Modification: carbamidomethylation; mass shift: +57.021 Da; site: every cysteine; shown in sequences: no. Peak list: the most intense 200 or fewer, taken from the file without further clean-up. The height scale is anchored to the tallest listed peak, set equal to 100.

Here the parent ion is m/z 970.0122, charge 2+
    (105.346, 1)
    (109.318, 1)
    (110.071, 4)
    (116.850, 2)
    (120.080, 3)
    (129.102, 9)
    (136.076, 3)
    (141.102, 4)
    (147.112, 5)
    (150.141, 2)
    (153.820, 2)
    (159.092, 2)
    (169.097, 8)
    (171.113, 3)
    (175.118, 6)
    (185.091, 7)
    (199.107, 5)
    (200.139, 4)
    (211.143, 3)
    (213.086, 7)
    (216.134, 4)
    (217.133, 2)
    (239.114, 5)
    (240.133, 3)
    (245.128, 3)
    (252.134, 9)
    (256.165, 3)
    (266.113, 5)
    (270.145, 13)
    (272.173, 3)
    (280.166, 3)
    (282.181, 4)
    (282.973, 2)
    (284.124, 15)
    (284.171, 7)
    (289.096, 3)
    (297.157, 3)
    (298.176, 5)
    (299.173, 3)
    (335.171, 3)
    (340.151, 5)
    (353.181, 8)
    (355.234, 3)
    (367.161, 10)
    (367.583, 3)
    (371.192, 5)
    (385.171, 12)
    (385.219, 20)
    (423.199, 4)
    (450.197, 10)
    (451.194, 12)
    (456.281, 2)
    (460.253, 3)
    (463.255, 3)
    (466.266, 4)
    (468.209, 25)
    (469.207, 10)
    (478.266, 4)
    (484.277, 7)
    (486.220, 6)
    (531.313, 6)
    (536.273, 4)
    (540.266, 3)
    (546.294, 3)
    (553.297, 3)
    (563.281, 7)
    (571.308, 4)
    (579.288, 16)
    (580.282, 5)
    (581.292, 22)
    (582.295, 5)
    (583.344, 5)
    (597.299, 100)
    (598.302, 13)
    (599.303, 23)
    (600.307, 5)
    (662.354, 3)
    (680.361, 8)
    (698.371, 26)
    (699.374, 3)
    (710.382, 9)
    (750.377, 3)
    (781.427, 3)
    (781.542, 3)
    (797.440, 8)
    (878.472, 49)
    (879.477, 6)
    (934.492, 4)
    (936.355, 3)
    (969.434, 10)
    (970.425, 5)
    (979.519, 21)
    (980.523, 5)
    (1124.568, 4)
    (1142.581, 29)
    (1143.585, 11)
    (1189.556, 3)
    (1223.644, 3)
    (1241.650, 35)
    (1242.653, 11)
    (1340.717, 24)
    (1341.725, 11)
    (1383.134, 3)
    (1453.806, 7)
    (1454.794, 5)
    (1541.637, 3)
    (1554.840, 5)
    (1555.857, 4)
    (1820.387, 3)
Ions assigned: 597.299 [y5]; 878.472 [y8]; 1241.650 [y11]; 1142.581 [y10]; 698.371 [b7]; 468.209 [b5-H2O]; 1340.717 [y12]; 599.303 [b6]; 581.292 [b6-H2O]; 979.519 [y9]; 385.219 [y3]; 579.288 [y5-H2O]; 284.124 [b3]; 270.145 [internal PAT]; 598.302 [y5 M+1]; 385.171 [b4]; 451.194 [internal PDTH]; 1242.653 [y11 M+1]; 1341.725 [y12 M+1]; 1143.585 [y10 M+1]; 367.161 [b4-H2O]; 252.134 [internal PAT-H2O]; 129.102 [y1-H2O]; 710.382 [y6]; 680.361 [b7-H2O]; 169.097 [internal PA]; 797.440 [b8]; 213.086 [b2]; 563.281 [y10-NH3++]; 185.091 [a2]; 484.277 [internal PATTL]; 1453.806 [y13]; 284.171 [y2]; 879.477 [y8 M+1]; 486.220 [b5]; 1554.840 [y14]; 239.114 [internal TH]; 980.523 [y9 M+1]; 147.112 [y1]; 583.344 [internal PATTLV]; 600.307 [b6 M+1]; 199.107 [internal TP]; 266.113 [b3-H2O]; 582.295 [b6-H2O M+1]; 371.192 [internal PATT]; 282.181 [internal PAI]; 571.308 [a6]; 1124.568 [y10-H2O]; 141.102 [internal PA-CO]; 110.071 [Imm-H]; 662.354 [y12-NH3++]; 136.076 [Imm-Y]; 699.374 [b7 M+1]; 171.113 [internal TP-CO]; 211.143 [internal IP]; 463.255 [internal VVYT]; 1223.644 [y11-H2O]; 781.427 [y7]
Possible peptides:
1. DPATTLVVYTPAIPDTHK - 99%
Mods: none; Elemental formula: C88H139N21O28; Calculated monoisotopic mass: 1938.0098 Da; Precursor error: +0.0 ppm; Intensity explained: 78%; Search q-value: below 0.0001; Neutral mass: 1938.010 Da; Residues the ladder does not order: D1-P2, P14-D15

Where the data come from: The sample was prepared from Prevotella intermedia ATCC 25611 = DSM 20706. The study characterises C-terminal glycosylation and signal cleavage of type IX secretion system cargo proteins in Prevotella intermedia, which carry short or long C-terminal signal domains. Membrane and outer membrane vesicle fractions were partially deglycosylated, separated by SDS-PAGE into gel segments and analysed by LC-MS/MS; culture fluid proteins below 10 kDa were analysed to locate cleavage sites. The peptides come from proteins digested with trypsin. The instrument was Orbitrap Fusion Lumos.